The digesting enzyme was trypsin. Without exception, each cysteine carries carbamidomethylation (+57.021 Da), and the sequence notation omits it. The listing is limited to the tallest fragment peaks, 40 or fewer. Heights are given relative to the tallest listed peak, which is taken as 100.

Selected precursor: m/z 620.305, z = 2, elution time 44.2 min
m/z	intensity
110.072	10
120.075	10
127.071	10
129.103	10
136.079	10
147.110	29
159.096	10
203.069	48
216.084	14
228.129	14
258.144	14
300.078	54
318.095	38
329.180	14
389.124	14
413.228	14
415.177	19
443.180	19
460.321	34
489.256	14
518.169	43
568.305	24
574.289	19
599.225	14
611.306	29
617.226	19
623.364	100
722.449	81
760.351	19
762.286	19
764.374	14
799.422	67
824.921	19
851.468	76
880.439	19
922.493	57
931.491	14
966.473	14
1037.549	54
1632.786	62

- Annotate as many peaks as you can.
  147.110 y1; 460.321 y4; 623.364 y5; 722.449 y6; 851.468 y7; 922.493 y8; 1037.549 y9; 203.069 b2; 318.095 b3; 389.124 b4; 518.169 b5; 617.226 b6; 129.103 y1-H2O; 300.078 b3-H2O; 599.225 b6-H2O; 762.286 b7-H2O; 611.306 parent-H2O 2+; 415.177 int. DAEV

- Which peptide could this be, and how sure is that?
  DSDAEVYSIIK
Estimated confidence: 0.99